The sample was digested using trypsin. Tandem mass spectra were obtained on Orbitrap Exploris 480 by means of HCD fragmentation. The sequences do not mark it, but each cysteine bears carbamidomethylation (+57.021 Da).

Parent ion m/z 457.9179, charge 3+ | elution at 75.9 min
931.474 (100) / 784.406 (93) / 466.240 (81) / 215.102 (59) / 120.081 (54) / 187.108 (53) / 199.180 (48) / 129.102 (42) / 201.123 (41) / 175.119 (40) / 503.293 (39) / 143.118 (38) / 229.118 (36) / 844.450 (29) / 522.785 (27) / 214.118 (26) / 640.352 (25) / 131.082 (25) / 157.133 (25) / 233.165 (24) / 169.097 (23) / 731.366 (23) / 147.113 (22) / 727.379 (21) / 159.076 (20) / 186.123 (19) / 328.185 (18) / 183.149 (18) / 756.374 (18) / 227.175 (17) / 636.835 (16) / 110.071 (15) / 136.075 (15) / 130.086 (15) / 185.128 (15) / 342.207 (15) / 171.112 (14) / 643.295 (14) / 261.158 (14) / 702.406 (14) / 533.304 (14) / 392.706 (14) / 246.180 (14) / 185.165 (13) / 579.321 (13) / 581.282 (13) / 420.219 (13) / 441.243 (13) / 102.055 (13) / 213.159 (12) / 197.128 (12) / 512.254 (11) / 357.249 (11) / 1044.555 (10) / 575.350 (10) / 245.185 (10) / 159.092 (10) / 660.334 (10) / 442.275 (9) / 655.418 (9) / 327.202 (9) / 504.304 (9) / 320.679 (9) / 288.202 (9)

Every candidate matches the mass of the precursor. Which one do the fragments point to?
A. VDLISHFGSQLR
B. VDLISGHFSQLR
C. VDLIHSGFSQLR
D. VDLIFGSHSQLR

Option D. Matching the b and y ions to the spectrum gives 12 for A, 12 for B, 11 for C and 16 for D.

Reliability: firm
Interpreted peaks:
y1	175.119
y2	288.202
y4	503.293
y5	640.352
y5(2+)	320.679
y6	727.379
y7	784.406
y7(2+)	392.706
y8	931.474
y8(2+)	466.240
y9	1044.555
y9(2+)	522.785
y10(2+)	579.321
y11(2+)	636.835
b2	215.102
b3	328.185
a2	187.108
internal-LI-CO	199.180
internal-DL-CO	201.123
internal-LI	227.175
internal-DL	229.118
internal-IF-CO	233.165
internal-IF	261.158
imm H	110.071
imm F	120.081